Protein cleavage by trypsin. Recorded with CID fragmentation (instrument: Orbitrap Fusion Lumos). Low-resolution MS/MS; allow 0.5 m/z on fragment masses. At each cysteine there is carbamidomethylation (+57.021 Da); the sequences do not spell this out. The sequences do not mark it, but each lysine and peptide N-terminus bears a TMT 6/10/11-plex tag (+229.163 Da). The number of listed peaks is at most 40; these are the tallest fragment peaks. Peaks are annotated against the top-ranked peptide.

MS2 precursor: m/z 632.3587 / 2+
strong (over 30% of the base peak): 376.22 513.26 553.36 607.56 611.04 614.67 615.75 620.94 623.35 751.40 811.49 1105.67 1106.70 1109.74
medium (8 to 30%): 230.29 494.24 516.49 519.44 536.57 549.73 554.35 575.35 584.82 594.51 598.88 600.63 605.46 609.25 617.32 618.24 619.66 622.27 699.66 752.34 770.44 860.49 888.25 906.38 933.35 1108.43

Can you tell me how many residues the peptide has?
A total of 7 residues.

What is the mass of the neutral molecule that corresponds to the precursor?
The expression (m/z − 1.00728) × 2 evaluates to 1262.703 Da.

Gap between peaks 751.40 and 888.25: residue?
The interval measures 136.85 and matches histidine (H), residue mass 137.06.

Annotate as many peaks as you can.
376.22 y1 +K, 513.26 y2 +H, 770.44 y5 +ADA, 933.35 y6 +Y, 494.24 b2 +TY, 751.40 b5 +ADA, 888.25 b6 +H, 623.35 precursor-H2O(2+)

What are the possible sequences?
TYADAHK (0.99)

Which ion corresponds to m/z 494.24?
Identity of m/z 494.24: b2 - the first 2 residues (TY), charge 1+.

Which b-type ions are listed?
b2, b5 and b6.

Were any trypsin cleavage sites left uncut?
It has none.

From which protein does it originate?
Serine/arginine-rich splicing factor 4 (SRSF4, Q08170), residues 131 to 137 (other genes whose proteins hold it: 1).